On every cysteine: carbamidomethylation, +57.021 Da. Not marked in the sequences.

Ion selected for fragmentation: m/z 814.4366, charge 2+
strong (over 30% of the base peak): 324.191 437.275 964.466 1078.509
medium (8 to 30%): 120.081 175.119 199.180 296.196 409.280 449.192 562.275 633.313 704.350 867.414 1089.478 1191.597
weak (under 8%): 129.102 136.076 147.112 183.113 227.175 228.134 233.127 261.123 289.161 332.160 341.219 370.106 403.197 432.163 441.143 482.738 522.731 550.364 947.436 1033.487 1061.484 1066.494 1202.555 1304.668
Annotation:
m/z 136.076: Y immonium
m/z 175.119: y1
m/z 199.180: int. LL-CO
m/z 227.175: int. LL
m/z 228.134: int. LN
m/z 233.127: int. PY-CO
m/z 261.123: int. PY
m/z 289.161: y2
m/z 296.196: a3
m/z 324.191: b3
m/z 332.160: int. PYA
m/z 341.219: int. LLN
m/z 403.197: int. PYAA
m/z 409.280: a4
m/z 432.163: y3-NH3
m/z 437.275: b4
m/z 449.192: y3
m/z 482.738: y8^2+
m/z 550.364: b5
m/z 562.275: y4
m/z 633.313: y5
m/z 704.350: y6
m/z 867.414: y7
m/z 947.436: y8-NH3
m/z 964.466: y8
m/z 1061.484: y9-NH3
m/z 1078.509: y9
m/z 1191.597: y10
m/z 1304.668: y11
Leading candidate: [Gln->pyro-Glu]-QLVLLNPYAALCNR
Conf.: 99%
Mods: cyclisation to pyroglutamate on the N-terminus
Formula: C73H118N20O20S
Monoisotopic mass: 1626.8552 Da
Matched intensity: 88%
Organism: Homo sapiens
Neutral mass: 1626.859 Da
Stretches of unproven order: Q1-V3

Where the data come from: The sample under study is from Homo sapiens. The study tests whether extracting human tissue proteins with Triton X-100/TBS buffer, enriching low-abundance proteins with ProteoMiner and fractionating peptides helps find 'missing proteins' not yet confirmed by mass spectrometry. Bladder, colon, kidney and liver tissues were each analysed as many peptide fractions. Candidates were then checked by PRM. Proteins were subjected to digestion with trypsin. Spectra were acquired by HCD fragmentation.